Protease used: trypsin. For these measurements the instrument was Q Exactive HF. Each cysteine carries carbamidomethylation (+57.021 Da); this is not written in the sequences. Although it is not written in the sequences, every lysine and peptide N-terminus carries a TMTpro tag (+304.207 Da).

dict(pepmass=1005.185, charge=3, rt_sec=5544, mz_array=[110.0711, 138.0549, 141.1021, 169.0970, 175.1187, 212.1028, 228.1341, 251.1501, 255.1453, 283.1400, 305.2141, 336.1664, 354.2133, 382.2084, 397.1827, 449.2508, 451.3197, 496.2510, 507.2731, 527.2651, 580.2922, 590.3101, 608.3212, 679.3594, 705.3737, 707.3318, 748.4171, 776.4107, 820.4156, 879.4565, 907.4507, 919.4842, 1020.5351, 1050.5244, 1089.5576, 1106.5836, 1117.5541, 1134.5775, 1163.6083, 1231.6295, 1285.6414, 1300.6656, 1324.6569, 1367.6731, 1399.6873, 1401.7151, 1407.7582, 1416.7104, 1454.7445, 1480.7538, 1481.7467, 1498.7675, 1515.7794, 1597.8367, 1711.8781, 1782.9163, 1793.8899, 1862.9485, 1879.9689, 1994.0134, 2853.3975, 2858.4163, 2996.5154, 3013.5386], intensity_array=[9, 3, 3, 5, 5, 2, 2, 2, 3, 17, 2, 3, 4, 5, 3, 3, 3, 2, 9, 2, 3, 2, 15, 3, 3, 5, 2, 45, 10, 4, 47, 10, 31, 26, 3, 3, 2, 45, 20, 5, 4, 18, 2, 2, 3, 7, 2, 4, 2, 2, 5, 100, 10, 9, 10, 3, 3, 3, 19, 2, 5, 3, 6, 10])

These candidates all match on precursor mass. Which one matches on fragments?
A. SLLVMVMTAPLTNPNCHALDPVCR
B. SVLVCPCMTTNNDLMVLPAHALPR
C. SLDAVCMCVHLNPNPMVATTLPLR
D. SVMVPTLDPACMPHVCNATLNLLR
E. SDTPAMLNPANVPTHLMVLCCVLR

It's E: SDTPAMLNPANVPTHLMVLCCVLR.

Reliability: confident
Fragment matches: 1498.7675 -> y12, 907.4507 -> b6, 776.4107 -> b5, 1134.5775 -> b8, 1020.5351 -> b7, 1050.5244 -> y8, 1163.6083 -> y9, 1879.9689 -> y16, 1300.6656 -> y10, 283.1400 -> int. NPA, 608.3212 -> b3, 1711.8781 -> y14, 919.4842 -> y7, 1515.7794 -> b12, 820.4156 -> y6, 3013.5386 -> precursor, 1597.8367 -> y13, 507.2731 -> b2, 110.0711 -> immonium H, 1401.7151 -> y11, 169.0970 -> int. PA, 707.3318 -> y5, 1481.7467 -> y12-NH3, 382.2084 -> int. PANV, 175.1187 -> y1, 1231.6295 -> b9, 1285.6414 -> b10-NH3, 879.4565 -> a6, 1416.7104 -> b11, 705.3737 -> b4, 1106.5836 -> a8, 1782.9163 -> y15, 1399.6873 -> b11-NH3, 679.3594 -> int. PTHLMV, 1862.9485 -> y16-NH3, 449.2508 -> int. PTHL, 336.1664 -> int. PTH, 141.1021 -> int. PA-CO, 397.1827 -> int. NPAN, 580.2922 -> int. PTHLM, 212.1028 -> int. NP, 527.2651 -> int. PAMLN, 748.4171 -> a5, 1117.5541 -> b8-NH3, 1480.7538 -> y12-H2O, 228.1341 -> int. LN, 1994.0134 -> y17, 251.1501 -> int. HL, 590.3101 -> b3-H2O, 305.2141 -> intact tag